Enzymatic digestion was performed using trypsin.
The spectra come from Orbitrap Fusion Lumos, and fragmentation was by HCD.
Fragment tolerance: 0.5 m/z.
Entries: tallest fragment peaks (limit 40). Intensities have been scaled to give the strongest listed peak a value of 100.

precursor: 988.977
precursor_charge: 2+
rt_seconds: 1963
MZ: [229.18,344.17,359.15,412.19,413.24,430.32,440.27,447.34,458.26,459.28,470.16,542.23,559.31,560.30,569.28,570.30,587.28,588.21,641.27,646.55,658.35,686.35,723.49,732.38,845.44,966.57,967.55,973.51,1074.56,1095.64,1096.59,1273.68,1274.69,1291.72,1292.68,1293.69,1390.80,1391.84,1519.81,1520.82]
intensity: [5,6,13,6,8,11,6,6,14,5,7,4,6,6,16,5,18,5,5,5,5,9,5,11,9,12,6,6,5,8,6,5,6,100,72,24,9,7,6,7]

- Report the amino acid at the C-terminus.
  K, that is, lysine.

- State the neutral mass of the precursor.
  (m/z − 1.00728) × 2 = 1975.939 Da.

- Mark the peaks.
  447.34 y(4)
560.30 y(5)
723.49 y(6)
966.57 y(9)
1095.64 y(10)
1291.72 y(12)
646.55 y(12)²⁺
1390.80 y(13)
1519.81 y(14)
359.15 b(4)
458.26 b(5)
587.28 b(6)
686.35 b(7)
1273.68 y(12)-H2O
1274.69 y(12)-NH3
440.27 b(5)-H2O
569.28 b(6)-H2O
559.31 a(6)
658.35 a(7)
430.32 y(4)-NH3 or a(5)
459.28 b(5) 13C
588.21 b(6) 13C
967.55 y(9) 13C
1096.59 y(10) 13C
1292.68 y(12) 13C
1391.84 y(13) 13C
1520.82 y(14) 13C

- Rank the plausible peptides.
  1) GADDVEVPVEGGEYIQTAK | 0.99